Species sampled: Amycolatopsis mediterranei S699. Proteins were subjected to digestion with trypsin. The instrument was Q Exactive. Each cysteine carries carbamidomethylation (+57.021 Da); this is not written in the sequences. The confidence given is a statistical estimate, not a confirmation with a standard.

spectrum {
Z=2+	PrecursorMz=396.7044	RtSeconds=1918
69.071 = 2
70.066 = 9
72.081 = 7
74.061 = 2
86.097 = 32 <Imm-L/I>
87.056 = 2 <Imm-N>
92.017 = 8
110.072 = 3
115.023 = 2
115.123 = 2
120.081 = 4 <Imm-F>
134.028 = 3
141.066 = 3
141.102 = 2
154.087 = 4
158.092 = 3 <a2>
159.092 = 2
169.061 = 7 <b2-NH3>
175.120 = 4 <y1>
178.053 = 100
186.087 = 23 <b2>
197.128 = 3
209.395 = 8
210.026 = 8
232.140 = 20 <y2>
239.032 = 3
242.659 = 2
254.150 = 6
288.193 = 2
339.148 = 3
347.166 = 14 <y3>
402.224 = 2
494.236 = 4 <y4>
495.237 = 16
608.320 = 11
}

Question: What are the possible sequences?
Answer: ANLFDGR
Confidence: 99%
Competing matches: none in contention

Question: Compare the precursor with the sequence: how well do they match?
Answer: Theory gives m/z 396.7036; the error is then +2.1 ppm.

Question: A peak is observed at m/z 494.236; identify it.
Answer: The peak at m/z 494.236 is the ion y4, which here means the last 4 residues (FDGR), charge 1+.

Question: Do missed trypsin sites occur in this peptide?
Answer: None were missed.

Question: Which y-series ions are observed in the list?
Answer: y1, y2, y3 and y4.